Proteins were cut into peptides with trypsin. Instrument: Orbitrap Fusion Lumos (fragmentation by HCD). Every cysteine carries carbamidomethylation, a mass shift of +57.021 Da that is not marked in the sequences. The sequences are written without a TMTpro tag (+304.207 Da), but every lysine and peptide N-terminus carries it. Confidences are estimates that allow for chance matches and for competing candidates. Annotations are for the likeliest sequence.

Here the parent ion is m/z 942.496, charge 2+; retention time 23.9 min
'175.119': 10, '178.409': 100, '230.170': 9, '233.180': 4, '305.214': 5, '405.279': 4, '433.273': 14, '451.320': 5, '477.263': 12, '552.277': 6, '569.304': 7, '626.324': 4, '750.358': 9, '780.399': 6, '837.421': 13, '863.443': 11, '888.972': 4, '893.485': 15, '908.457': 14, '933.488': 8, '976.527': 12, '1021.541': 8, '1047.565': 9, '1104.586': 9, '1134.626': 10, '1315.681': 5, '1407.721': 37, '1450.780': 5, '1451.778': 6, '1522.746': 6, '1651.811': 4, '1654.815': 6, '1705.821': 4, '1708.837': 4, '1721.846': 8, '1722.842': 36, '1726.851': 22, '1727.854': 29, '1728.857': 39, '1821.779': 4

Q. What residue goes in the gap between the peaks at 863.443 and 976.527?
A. The two peaks differ by 113.084; this matches leucine or isoleucine (L/I), residue mass 113.084.

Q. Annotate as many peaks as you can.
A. y1 +R (175.119), y5 (569.304), y6 +G (626.324), y8 +PG (780.399), y9 +G (837.421), y10 +A (908.457), y11 +L (1021.541), y12 +L (1134.626), y15 +GSE (1407.721), y16 +D (1522.746), b2 +GD (477.263), b5 +GSE (750.358), b6 +L (863.443), b7 +L (976.527), b8 +A (1047.565), b9 +G (1104.586), b12 +PGG (1315.681), y5-NH3 (552.277), precursor-H2O++ (933.488), cleaved tag (305.214)

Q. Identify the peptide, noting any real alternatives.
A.
  GDGSELLAGPGGPPAER (confidence 99%)

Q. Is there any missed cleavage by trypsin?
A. Missed sites: 0.

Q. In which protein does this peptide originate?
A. Proline-rich protein 12 (PRR12, Q9ULL5), residues 619 to 635.